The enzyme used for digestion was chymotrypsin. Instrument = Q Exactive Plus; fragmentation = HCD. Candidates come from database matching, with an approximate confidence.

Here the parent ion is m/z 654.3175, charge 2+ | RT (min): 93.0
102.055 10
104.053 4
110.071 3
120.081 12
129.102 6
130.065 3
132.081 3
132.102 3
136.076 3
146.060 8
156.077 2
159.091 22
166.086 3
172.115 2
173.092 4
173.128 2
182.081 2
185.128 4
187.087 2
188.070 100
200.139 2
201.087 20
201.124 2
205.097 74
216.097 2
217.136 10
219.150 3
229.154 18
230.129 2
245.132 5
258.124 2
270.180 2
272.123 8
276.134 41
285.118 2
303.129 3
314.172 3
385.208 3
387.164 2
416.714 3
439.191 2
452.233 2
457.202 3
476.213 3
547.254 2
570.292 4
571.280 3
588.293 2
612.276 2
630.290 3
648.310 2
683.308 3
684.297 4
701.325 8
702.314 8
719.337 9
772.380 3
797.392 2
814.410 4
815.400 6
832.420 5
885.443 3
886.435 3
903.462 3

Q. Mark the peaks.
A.
ion	m/z
immonium E	102.055
immonium M	104.053
immonium W	159.091
int TA	173.092
int LS-28	173.128
int AI	185.128
y1-18	187.087
int AE	201.087
int LS	201.124
y1	205.097
int NT	216.097
a2	217.136
b2	245.132
y2-18	258.124
int AEA	272.123
y2	276.134
int SNT-18	285.118
int SNT	303.129
int IAE	314.172
int AIAE	385.208
y3-18	387.164
y4	476.213
b5	547.254
b6-18	630.290
b7-18	701.325
b7-17	702.314
b7	719.337
b8-18	814.410
b8-17	815.400
b8	832.420
b9-18	885.443
b9-17	886.435
b9	903.462

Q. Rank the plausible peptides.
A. {"MLSNTTAIAEAW": 0.99}

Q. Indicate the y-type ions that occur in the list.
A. y1, y2 and y4.

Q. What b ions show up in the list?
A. b2, b5, b7, b8 and b9.

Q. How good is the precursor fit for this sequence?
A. The error is -1.8 ppm relative to the theoretical m/z of 654.3186.

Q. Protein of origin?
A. Tubulin alpha-1A chain (TUBA1A, Q71U36), residues 377 to 388 (shared; other genes: 5).